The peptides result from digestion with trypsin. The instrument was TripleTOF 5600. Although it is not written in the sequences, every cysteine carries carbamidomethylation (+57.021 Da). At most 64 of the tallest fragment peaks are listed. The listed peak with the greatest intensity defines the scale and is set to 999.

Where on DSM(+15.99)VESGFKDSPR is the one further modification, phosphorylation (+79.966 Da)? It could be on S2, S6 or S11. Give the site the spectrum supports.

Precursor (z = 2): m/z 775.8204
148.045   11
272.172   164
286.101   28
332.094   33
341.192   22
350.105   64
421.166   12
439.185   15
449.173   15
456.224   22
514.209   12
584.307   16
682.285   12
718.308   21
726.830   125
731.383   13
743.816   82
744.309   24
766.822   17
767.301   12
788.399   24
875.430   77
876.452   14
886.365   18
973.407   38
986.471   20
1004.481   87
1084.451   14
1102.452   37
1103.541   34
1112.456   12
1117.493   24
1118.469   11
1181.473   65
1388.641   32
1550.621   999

Take y5 at 682.285, y7 at 886.365 and b10 at 1112.456: this evidence fits S11 and not S6. Localization to S11 is in line with b3 at 350.105, y8 at 973.407 and y9 at 1102.452; localization to S2 is not. The position is S11, as in DSM(+15.99)VESGFKDS(+79.97)PR.

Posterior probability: 90%
Peak labels: [(1550.621, "precursor"), (272.172, "y2"), (726.830, "precursor-H3PO4++"), (1004.481, "y9-H3PO4"), (743.816, "precursor-CH4SO++"), (875.430, "y8-H3PO4"), (1181.473, "b11-H3PO4"), (350.105, "b3"), (973.407, "y8"), (1102.452, "y9"), (1103.541, "y10-H3PO4"), (332.094, "b3-H2O"), (286.101, "b3-CH4SO"), (788.399, "y7-H3PO4"), (341.192, "y3-H3PO4"), (456.224, "y4-H3PO4"), (718.308, "y12++"), (886.365, "y7"), (766.822, "precursor-H2O++"), (584.307, "y5-H3PO4"), (449.173, "b4"), (1084.451, "y9-H2O"), (731.383, "y6-H3PO4"), (1112.456, "b10"), (421.166, "y3-H2O"), (682.285, "y5"), (767.301, "precursor-NH3++")]